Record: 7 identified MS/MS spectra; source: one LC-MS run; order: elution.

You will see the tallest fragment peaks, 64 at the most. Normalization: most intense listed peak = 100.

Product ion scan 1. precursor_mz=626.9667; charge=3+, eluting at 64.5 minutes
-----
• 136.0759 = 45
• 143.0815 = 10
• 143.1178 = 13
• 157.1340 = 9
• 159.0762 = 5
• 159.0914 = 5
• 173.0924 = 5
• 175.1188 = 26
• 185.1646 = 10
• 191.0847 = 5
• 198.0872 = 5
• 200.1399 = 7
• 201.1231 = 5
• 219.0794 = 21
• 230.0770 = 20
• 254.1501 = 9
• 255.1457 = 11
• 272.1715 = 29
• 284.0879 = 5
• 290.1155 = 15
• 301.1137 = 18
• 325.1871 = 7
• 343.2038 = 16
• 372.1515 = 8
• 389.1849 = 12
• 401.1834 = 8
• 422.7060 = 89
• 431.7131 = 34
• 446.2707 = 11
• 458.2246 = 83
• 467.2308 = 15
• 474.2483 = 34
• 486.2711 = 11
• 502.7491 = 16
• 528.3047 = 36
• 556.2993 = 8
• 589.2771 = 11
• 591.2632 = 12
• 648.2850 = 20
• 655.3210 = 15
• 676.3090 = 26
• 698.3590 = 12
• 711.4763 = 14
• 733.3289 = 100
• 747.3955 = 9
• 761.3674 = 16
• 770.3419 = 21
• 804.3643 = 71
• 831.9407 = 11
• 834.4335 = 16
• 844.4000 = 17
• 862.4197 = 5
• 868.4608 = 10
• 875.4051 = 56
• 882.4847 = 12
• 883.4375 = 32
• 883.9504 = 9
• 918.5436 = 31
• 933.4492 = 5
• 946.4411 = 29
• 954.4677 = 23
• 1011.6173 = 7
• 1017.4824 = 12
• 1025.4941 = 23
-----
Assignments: 143.0815: internal AA | 173.0924: internal TA | 175.1188: y1 | 191.0847: a2 | 219.0794: b2 | 255.1457: y2-NH3 | 272.1715: y2 | 290.1155: b3 | 325.1871: b4-CH4SO | 343.2038: y3 | 389.1849: b4 | 474.2483: y4 | 589.2771: y5 | 591.2632: b6 | 648.2850: b7 | 676.3090: y6 | 733.3289: y7 | 761.3674: b8 | 804.3643: y8 | 844.4000: b9-H2O | 862.4197: b9 | 875.4051: y9 | 933.4492: b10 | 946.4411: y10 | 1017.4824: y11
Top hit: M[Oxidation]AAVMAGLTAAAAGSDMAPR [99%]

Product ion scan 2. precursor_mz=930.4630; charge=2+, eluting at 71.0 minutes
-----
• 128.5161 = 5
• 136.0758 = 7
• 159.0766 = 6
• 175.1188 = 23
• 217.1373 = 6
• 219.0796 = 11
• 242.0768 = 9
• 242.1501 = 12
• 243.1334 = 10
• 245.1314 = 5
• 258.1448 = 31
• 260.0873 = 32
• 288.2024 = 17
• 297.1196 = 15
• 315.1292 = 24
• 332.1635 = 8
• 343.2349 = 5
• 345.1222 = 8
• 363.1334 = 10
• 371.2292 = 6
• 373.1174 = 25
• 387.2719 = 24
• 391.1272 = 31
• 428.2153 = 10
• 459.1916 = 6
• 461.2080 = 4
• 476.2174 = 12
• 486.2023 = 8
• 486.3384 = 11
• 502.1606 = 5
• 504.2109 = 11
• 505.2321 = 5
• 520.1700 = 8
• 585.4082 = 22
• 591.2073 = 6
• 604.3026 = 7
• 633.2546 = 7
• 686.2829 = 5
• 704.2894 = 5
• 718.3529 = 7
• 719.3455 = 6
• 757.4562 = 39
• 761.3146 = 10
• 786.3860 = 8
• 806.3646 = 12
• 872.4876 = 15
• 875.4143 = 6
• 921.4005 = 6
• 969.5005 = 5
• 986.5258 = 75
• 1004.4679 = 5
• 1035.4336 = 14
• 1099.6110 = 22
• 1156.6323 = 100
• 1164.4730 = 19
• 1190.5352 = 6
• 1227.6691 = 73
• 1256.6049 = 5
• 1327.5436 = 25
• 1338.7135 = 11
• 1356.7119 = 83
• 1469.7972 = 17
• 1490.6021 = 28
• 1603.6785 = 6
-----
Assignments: 175.1188: y1 | 217.1373: internal MI-CO | 219.0796: internal SM | 242.0768: b3-H2O | 242.1501: internal AGI | 243.1334: internal IE | 245.1314: internal MI | 260.0873: b3 | 288.2024: y2 | 332.1635: internal SMI | 363.1334: a4 | 373.1174: b4-H2O | 387.2719: y3 | 391.1272: b4 | 461.2080: internal SMIE | 476.2174: a5 | 486.2023: b5-H2O | 486.3384: y4 | 504.2109: b5 | 585.4082: y5 | 633.2546: b6 | 686.2829: b7-H2O | 704.2894: b7 | 757.4562: y7 | 761.3146: b8 | 872.4876: y8 | 969.5005: y9-NH3 | 986.5258: y9 | 1099.6110: y10 | 1156.6323: y11 | 1227.6691: y12 | 1356.7119: y13 | 1469.7972: y14
Top hit: GDSMIEAGINDGDVVVIR [99%]

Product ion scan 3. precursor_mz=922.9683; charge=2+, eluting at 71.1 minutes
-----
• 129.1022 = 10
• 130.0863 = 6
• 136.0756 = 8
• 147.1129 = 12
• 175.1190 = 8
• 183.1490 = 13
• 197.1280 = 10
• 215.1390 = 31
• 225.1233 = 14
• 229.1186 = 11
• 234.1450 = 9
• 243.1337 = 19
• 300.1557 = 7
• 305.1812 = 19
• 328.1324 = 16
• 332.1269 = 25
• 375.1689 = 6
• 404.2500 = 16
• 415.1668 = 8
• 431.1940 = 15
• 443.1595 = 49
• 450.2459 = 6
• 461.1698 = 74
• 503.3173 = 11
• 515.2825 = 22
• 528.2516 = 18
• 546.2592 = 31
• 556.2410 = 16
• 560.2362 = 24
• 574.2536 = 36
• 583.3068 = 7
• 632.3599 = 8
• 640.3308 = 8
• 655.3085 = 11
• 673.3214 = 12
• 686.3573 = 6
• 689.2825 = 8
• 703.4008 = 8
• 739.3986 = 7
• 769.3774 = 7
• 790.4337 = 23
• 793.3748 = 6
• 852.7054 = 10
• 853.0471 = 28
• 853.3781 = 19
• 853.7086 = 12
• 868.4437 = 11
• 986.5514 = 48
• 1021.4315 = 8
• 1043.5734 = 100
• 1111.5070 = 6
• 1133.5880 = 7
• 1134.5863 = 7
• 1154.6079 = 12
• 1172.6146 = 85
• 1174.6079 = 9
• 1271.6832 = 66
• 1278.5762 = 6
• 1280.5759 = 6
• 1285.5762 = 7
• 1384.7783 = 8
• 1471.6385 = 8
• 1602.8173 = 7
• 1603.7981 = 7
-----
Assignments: 129.1022: y1-H2O | 130.0863: y1-NH3 | 147.1129: y1 | 197.1280: internal PV | 215.1390: a2 | 225.1233: b2-H2O | 229.1186: internal DI | 234.1450: y2 | 243.1337: b2 | 300.1557: internal AEV | 305.1812: y3 | 328.1324: b3-H2O | 332.1269: internal ICD | 404.2500: y4 | 431.1940: internal CDIV | 443.1595: b4-H2O | 461.1698: b4 | 503.3173: y5 | 546.2592: a5 | 556.2410: b5-H2O | 574.2536: b5 | 583.3068: internal PVSAEV | 632.3599: y6 | 655.3085: b6-H2O | 673.3214: b6 | 703.4008: y7 | 790.4337: y8 | 986.5514: y10 | 1043.5734: y11 | 1154.6079: y12-H2O | 1172.6146: y12 | 1271.6832: y13 | 1384.7783: y14 | 1602.8173: y16
Top hit: EICDIVEGPVSAEVVASK [90%]

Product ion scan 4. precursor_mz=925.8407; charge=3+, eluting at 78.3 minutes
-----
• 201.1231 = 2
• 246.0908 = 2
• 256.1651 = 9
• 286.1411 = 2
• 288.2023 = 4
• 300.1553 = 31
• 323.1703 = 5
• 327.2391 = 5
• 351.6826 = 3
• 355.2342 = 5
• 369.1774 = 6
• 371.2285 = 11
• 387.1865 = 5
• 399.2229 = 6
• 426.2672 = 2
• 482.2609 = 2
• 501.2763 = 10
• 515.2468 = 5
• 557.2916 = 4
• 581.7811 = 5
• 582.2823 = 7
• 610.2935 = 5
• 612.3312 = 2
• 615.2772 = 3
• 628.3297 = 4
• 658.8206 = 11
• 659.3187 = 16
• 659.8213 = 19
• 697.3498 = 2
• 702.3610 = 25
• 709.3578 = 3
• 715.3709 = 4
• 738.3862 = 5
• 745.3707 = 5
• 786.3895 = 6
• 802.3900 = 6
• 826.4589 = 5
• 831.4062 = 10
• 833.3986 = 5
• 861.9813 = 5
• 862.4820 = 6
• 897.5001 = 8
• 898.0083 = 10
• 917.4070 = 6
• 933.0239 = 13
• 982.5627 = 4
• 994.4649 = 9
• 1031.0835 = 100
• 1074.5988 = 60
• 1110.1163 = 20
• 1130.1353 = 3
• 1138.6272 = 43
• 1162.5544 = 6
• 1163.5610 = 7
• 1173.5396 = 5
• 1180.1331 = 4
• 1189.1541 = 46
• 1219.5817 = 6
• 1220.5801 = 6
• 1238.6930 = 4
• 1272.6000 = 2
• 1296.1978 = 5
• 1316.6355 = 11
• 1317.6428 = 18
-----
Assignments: 201.1231: internal VT | 286.1411: internal ADV | 300.1553: b3 | 371.2285: a4 | 387.1865: internal ADVT | 399.2229: b4 | 482.2609: b5-H2O | 557.2916: b6 | 628.3297: b7 | 697.3498: b8-H2O | 715.3709: b8 | 826.4589: y17++ | 861.9813: y18++ | 862.4820: y18++ isotope | 897.5001: y19++ | 898.0083: y19++ isotope | 933.0239: y20++ | 982.5627: y21++ | 1031.0835: y22++ | 1074.5988: y23++ | 1110.1163: y24++ | 1138.6272: y25++ | 1180.1331: y26-H2O++ | 1189.1541: y26++ | 1238.6930: y27++ | 1296.1978: y28++
Top hit: IADVTGASPVAAATQTAAVAAIAGTRPPAR [90%]
Likely also present: VVGVVAGEMGLNADGSPGPAYEPGMELR (3+, m/z 924.78): 256.1651: b3 | 288.2023: y2 | 355.2342: b4 | 702.3610: y6 | 831.4062: y7 | 994.4649: y8 | 1162.5544: y10 | 1219.5817: y11 | 1316.6355: y12

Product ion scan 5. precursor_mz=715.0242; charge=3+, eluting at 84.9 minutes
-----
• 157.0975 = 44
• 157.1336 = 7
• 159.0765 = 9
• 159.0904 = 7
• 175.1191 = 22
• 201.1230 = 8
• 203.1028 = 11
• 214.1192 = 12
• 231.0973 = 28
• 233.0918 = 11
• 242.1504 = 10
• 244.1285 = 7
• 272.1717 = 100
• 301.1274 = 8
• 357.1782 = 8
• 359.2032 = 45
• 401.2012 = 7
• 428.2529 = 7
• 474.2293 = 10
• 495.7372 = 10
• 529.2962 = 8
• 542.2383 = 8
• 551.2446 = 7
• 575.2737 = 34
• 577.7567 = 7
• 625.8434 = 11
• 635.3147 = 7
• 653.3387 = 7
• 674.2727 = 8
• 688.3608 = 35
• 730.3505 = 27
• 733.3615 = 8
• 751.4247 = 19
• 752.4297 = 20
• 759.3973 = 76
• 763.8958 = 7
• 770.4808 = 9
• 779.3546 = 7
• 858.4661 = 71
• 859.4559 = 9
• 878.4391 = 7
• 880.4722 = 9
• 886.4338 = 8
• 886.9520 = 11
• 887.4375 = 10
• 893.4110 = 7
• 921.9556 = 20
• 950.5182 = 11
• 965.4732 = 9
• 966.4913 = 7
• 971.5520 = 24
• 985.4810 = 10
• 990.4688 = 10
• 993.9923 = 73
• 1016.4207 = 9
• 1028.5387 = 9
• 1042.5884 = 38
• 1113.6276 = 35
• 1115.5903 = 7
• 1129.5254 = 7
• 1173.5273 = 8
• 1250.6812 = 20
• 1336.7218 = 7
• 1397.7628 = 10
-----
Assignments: 157.0975: b2 | 159.0765: internal SA | 175.1191: y1 | 214.1192: b3 | 244.1285: internal VGS | 272.1717: y2 | 359.2032: y3 | 401.2012: internal ALTD | 474.2293: y4 | 542.2383: b11-H2O++ | 551.2446: b11++ | 575.2737: y5 | 577.7567: b12-H2O++ | 625.8434: y12++ | 688.3608: y6 | 759.3973: y7 | 763.8958: y14++ | 858.4661: y8 | 886.4338: y16++ | 921.9556: y17++ | 965.4732: y18++ | 971.5520: y9 | 985.4810: y19-NH3++ | 993.9923: y19++ | 1042.5884: y10 | 1113.6276: y11 | 1250.6812: y12 | 1397.7628: y13
Top hit: GVGSANMEFHAAIVALTDSPR [99%]

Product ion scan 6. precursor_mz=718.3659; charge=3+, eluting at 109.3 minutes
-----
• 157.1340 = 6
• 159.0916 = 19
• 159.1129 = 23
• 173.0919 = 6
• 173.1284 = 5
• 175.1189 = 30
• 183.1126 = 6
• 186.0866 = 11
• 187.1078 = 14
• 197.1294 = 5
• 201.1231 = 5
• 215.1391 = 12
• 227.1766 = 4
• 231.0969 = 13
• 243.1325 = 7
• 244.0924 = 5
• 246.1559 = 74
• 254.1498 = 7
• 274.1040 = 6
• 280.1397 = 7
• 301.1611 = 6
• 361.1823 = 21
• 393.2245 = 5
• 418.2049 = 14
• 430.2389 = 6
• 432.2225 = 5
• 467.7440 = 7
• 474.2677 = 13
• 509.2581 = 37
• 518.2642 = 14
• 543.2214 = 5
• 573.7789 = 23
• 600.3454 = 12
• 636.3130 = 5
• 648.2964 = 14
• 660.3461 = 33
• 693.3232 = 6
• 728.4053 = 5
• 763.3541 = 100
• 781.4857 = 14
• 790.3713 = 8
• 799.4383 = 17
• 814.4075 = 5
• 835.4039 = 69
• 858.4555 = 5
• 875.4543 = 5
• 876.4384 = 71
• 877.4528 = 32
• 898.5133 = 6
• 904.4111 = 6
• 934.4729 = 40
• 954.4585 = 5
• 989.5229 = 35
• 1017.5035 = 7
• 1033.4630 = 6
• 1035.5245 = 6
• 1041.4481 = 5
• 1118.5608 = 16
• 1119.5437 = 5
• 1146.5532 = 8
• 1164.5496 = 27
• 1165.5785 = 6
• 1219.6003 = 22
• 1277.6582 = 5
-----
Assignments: 159.0916: imm(W) | 173.1284: internal VT-CO | 175.1189: y1 | 183.1126: internal VT-H2O | 201.1231: internal VT | 215.1391: internal EL-CO | 227.1766: internal LL | 231.0969: internal TE | 243.1325: internal EL | 244.0924: internal QD | 246.1559: y2 | 280.1397: b3 | 361.1823: y3 | 393.2245: b4 | 418.2049: b9++ | 467.7440: b10++ | 474.2677: y4 | 509.2581: b11-H2O++ | 518.2642: b11++ | 573.7789: b12-H2O++ | 636.3130: b6 | 660.3461: y5 | 763.3541: y6 | 835.4039: b9 | 876.4384: y7 | 934.4729: b10 | 989.5229: y8 | 1017.5035: b11-H2O | 1035.5245: b11 | 1118.5608: y9 | 1146.5532: b12-H2O | 1277.6582: b13
Top hit: AAHLQDGAAVTELLCWLDAR [90%]
Likely also present: DGTAPAQLAEWLVAQGLGPTR (3+, m/z 717.71): 274.1040: b3 | 430.2389: y4 | 600.3454: y6 | 728.4053: y7 | 799.4383: y8 | 898.5133: y9

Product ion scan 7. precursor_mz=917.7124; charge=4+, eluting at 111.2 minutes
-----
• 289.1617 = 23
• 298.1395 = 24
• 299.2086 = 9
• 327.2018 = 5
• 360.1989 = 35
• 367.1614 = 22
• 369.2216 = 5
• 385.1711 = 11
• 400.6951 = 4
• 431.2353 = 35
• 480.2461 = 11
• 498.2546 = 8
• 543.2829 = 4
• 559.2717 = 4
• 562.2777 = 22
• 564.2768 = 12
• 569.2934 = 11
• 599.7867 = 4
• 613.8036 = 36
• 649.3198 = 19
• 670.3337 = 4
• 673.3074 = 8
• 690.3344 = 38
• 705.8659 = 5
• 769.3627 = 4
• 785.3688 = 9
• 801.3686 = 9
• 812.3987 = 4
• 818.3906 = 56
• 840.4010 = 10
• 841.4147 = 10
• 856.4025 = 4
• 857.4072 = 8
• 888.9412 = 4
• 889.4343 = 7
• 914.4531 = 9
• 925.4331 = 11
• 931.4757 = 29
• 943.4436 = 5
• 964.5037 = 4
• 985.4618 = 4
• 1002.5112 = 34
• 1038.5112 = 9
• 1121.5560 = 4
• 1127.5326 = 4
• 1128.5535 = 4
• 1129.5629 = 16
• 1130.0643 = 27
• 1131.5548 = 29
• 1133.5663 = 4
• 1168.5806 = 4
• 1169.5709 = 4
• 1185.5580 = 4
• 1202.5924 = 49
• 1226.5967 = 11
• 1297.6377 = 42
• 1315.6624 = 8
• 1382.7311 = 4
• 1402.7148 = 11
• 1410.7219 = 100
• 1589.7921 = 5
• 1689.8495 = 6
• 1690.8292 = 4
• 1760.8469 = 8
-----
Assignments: 289.1617: y2 | 298.1395: internal PEA | 299.2086: a4 | 327.2018: b4 | 360.1989: y3 | 385.1711: internal PEAS | 431.2353: y4 | 498.2546: internal PEASI | 562.2777: y5 | 569.2934: internal PEASIA | 613.8036: b12++ | 649.3198: b13++ | 673.3074: y6-NH3 | 690.3344: y6 | 705.8659: b14++ | 801.3686: y7-NH3 | 818.3906: y7 | 888.9412: b18-H2O++ | 889.4343: b18-NH3++ | 914.4531: y8-NH3 | 931.4757: y8 | 964.5037: b10 | 1002.5112: y9 | 1129.5629: y22++ | 1130.0643: y22++ isotope | 1131.5548: y10 | 1133.5663: b23++ | 1185.5580: y11-NH3 | 1202.5924: y11 | 1226.5967: b12 | 1297.6377: b13 | 1315.6624: y12 | 1382.7311: a14 | 1402.7148: y13 | 1410.7219: b14 | 1690.8292: b17-NH3 | 1760.8469: y17
Top hit: VGAVMLAQHGFDALPEASIATDASIAEALQQMAANR [99%]

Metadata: Organism(s): Paracoccus denitrificans SD1. Experimental condition: material: cells. Proteolysis was carried out with trypsin. Acquisition details: instrument Orbitrap Exploris 480, fragmentation HCD.